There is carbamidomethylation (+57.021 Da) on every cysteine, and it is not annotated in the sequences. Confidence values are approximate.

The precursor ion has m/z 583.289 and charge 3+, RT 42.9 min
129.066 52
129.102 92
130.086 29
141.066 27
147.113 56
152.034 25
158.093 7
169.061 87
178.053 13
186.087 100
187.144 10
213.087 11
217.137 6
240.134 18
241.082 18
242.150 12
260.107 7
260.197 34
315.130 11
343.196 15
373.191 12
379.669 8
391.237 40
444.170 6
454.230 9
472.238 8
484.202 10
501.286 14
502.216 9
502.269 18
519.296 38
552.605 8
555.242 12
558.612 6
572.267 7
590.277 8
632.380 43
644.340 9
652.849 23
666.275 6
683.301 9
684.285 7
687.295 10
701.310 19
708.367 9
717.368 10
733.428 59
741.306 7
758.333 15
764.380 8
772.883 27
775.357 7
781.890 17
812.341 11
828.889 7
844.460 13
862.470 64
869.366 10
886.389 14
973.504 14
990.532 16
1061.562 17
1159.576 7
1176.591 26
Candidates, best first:
1) GQEEKDAQETLQMLK | firm, 99%
PTMs: none; Elemental formula: C72H122N20O28S; Monoisotopic mass: 1746.8458 Da; Explained intensity: 78%; Backbone bonds with an ion: 13 of 14; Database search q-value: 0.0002; Precursor neutral mass: 1746.845 Da; Order not fixed by the main ion series: G1-Q2
Peak assignments: y1-H2O at 129.102; y1-NH3 at 130.086; y1 at 147.113; a2 at 158.093; b2-NH3 at 169.061; b2 at 186.087; internal-LQ at 242.150; internal-QM at 260.107; y2 at 260.197; b3 at 315.130; internal-TLQ at 343.196; internal-LQM at 373.191; b7(2+) at 379.669; y3 at 391.237; b4 at 444.170; internal-QETL at 472.238; y4-H2O at 501.286; internal-EEKD at 502.216; y4-NH3 at 502.269; y4 at 519.296; b5-NH3 at 555.242; b5 at 572.267; y5 at 632.380; y11-NH3(2+) at 644.340; y11(2+) at 652.849; b6 at 687.295; y12-H2O(2+) at 708.367; y12(2+) at 717.368; y6 at 733.428; b7-NH3 at 741.306; b7 at 758.333; y13-H2O(2+) at 772.883; y13(2+) at 781.890; y7-H2O at 844.460; y7 at 862.470; b8-NH3 at 869.366; b8 at 886.389; y8-NH3 at 973.504; y8 at 990.532; y9 at 1061.562; y10-NH3 at 1159.576; y10 at 1176.591

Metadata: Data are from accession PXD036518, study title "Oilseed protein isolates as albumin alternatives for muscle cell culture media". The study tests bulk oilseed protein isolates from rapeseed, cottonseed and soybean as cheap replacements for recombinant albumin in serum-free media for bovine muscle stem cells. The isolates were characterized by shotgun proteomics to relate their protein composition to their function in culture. Experimental condition: organism: Brassica napus; material: rapeseed protein isolate; extract: alkaline extraction, acid precipitation, soluble at pH 7.2, ultrafiltration 3 kDa. Proteins were proteolysed with trypsin. Tandem mass spectra were obtained on Orbitrap Exploris 480 by means of HCD fragmentation.